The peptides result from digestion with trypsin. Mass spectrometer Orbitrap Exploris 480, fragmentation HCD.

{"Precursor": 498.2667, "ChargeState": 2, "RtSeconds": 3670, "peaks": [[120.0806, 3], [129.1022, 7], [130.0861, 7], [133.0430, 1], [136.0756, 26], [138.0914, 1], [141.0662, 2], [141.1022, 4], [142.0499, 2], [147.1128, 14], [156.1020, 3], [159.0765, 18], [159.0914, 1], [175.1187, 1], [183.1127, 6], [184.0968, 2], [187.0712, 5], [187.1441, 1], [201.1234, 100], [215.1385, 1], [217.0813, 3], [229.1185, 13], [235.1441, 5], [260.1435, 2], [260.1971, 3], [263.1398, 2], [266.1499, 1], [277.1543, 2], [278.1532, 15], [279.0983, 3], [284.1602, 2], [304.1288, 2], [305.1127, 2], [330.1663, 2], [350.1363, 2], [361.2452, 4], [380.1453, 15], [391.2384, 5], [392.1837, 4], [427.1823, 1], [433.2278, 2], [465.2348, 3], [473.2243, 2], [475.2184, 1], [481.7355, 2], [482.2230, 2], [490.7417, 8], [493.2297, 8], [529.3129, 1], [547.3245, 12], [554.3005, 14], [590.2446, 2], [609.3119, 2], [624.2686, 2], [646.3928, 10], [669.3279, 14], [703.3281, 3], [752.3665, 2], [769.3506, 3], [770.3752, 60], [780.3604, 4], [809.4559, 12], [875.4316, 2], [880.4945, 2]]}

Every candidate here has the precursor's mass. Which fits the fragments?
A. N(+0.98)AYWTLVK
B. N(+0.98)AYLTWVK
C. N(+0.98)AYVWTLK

Option C: N(+0.98)AYVWTLK.

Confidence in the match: 99%
Assignments:
y1 147.1128
y2 260.1971
y3 361.2452
y4 547.3245
y5 646.3928
y6 809.4559
y7 880.4945
b2 187.0712
b3 350.1363
y1-18 129.1022
y1-17 130.0861
y4-18 529.3129
a2 159.0765
imm Y 136.0756
imm W 159.0914